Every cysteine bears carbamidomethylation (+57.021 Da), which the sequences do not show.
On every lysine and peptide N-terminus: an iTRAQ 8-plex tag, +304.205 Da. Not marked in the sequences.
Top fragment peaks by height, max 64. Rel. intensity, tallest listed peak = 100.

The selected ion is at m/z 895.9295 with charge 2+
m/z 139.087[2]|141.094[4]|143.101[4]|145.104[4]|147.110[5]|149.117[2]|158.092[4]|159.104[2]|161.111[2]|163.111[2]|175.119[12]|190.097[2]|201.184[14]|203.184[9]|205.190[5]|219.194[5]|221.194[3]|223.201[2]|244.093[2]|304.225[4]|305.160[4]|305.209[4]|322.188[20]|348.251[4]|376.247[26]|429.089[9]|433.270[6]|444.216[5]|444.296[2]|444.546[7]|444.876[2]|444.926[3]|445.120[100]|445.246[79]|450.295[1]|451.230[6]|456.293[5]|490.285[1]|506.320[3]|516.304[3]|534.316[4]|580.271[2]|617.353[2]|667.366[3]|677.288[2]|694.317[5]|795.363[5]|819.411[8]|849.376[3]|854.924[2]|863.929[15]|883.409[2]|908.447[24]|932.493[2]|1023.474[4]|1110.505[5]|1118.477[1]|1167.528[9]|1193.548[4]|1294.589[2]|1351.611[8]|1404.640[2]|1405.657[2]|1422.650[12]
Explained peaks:
175.12 y_1
322.19 y_2
451.23 y_3
580.27 y_4
694.32 y_5
795.36 y_6
908.45 y_7
1023.47 y_8
1110.51 y_9
376.25 b_1
433.27 b_2
534.32 b_3
883.41 b_6
158.09 y_1-NH3
305.16 y_2-NH3
677.29 y_5-NH3
1193.55 y_10-CH4SO
1294.59 y_11-CH4SO
1351.61 y_12-CH4SO
516.30 b_3-H2O
617.35 b_4-CH4SO
819.41 b_6-CH4SO
932.49 b_7-CH4SO
1405.66 b_11-CH4SO
348.25 a_1
506.32 a_3
863.93 precursor-CH4SO²⁺
444.22 DLTN internal
305.21 cleaved tag
Best match: AGTM(ox)SDLTNEEFR
Certainty: 0.99
Mods: oxidation on M4
Calculated monoisotopic mass: 1789.8459 Da
Backbone bonds with an ion: 12 of 12
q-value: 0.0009
Protein match: Similar to human chromosome 8 open reading frame 33 (C7h8orf33, D3ZDG0)
Neutral mass: 1789.844 Da
Order not shown by the fragments: none

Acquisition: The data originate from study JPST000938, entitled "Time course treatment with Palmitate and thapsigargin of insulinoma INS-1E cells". The origin of the sample is Rattus rattus. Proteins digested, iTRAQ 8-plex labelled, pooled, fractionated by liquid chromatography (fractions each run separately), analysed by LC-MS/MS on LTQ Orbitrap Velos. The sample: material: INS-1E insulinoma cells; strain: INS-1E. The digest was prepared with trypsin. MS instrument: LTQ Orbitrap Velos | fragmentation: HCD.